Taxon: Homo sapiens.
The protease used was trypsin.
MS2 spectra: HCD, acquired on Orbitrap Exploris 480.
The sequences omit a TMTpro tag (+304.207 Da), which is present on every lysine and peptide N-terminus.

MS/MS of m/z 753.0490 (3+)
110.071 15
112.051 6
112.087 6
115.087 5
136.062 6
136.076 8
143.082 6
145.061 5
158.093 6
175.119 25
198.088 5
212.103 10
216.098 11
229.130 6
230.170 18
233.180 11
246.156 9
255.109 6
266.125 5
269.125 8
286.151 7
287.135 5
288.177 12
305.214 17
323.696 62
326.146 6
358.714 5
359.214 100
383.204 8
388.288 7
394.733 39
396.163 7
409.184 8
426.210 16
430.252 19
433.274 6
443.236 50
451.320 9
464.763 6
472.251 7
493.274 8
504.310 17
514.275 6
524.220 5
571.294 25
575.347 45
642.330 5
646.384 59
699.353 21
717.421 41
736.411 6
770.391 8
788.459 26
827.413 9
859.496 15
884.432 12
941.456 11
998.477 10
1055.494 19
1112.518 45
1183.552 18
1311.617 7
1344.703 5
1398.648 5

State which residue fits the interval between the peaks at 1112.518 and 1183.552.
The residue mass of alanine (A) is 71.037, which matches the gap of 71.034.

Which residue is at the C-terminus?
Residue: arginine (R).

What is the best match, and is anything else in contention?
GAAAAAAASGAAGGGGGGAGAGAPGGGR
Certainty: 99%
Other candidates: none close

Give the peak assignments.
175.119 = y1+ | 443.236 = y5+ | 514.275 = y6+ | 571.294 = y7+ | 286.151 = y7++ | 642.330 = y8+ | 699.353 = y9+ | 770.391 = y10+ | 827.413 = y11+ | 884.432 = y12+ | 941.456 = y13+ | 998.477 = y14+ | 1055.494 = y15+ | 1112.518 = y16+ | 1183.552 = y17+ | 1311.617 = y19+ | 1398.648 = y20+ | 433.274 = b2+ | 504.310 = b3+ | 575.347 = b4+ | 646.384 = b5+ | 717.421 = b6+ | 788.459 = b7+ | 859.496 = b8+ | 158.093 = y1-NH3+ | 426.210 = y5-NH3+ | 115.087 = int AA-CO | 143.082 = int AA | 145.061 = int SG | 198.088 = int ASG-H2O | 212.103 = int PGG | 216.098 = int ASG | 269.125 = int PGGG | 287.135 = int AASG | 112.087 = immonium R-NH3 | 305.214 = tag ion